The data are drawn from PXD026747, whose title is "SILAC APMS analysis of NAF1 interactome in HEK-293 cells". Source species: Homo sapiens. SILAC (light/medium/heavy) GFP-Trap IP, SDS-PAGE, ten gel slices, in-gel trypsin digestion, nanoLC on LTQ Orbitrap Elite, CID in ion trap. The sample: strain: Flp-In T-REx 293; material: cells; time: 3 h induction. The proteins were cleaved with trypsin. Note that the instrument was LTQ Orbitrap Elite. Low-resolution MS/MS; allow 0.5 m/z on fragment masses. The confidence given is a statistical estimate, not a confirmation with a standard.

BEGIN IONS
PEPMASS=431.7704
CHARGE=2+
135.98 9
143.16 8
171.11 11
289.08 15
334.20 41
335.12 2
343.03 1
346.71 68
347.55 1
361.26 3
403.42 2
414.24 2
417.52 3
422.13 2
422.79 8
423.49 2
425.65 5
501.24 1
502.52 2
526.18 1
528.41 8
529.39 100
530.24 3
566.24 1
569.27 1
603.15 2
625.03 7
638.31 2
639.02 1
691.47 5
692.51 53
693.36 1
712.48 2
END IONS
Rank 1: GLYPAPLK[+4.0251] (0.99)
Modified residues: a SILAC label on K8
Precursor mass error: +0.1 ppm
Share of listed intensity explained: 82%
Bond coverage: 4 of 7
Protein match: Trifunctional enzyme subunit alpha, mitochondrial (HADHA, P40939)
Taxon: Homo sapiens
Precursor neutral mass: 861.526 Da
What each peak is:
Y immonium 135.98
a2 143.16
b2 171.11
b3 334.20
y6²⁺ 346.71
y3 361.26
parent-H2O²⁺ 422.79
y5 529.39
y5+i 530.24
y6 692.51
y6+i 693.36
b7 712.48